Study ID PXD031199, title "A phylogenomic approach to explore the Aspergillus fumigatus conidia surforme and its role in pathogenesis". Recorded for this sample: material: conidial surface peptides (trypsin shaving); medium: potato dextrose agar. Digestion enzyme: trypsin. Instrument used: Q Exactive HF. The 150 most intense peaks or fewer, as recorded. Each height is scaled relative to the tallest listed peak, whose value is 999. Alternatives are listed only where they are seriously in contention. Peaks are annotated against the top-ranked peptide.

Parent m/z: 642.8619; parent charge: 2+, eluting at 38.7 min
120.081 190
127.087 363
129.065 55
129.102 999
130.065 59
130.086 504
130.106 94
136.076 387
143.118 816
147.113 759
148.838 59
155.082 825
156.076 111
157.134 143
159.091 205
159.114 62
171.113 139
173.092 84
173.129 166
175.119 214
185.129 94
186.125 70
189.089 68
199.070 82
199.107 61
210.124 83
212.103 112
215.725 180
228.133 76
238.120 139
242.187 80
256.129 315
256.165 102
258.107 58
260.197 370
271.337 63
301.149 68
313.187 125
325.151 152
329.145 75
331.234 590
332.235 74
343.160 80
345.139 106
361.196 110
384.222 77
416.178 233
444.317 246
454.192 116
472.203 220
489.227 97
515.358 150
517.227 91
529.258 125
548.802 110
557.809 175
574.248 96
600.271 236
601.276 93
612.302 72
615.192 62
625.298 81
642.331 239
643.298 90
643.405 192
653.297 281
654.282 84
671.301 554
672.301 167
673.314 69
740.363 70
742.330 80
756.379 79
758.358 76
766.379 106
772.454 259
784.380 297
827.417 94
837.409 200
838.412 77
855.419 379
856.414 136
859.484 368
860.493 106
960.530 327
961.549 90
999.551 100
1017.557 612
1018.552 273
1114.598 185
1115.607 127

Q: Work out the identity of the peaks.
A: y1 at 147.113; y2 at 260.197; y3 at 331.234; y4 at 444.317; y5 at 515.358; y7 at 772.454; y8 at 859.484; y9 at 960.530; y10 at 1017.557; y11^2 at 557.809; b2 at 171.113; y1-18 at 129.102; y1-17 at 130.086; y2-18 at 242.187; y10-18 at 999.551; y11-18^2 at 548.802; a2 at 143.118; internal PGT-18 at 238.120; internal PGT at 256.129; internal AIA at 256.165; internal QAI at 313.187; internal EQA at 329.145; internal PGTS at 343.160; internal SEQ at 345.139; internal QAIA at 384.222; internal SEQA at 416.178; internal PGTSE at 472.203; y1-18 M+1 at 130.106; y3 M+1 at 332.235; y8 M+1 at 860.493; y10 M+1 at 1018.552

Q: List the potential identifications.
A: {"AVPGTSEQAIAIK": "almost certain"}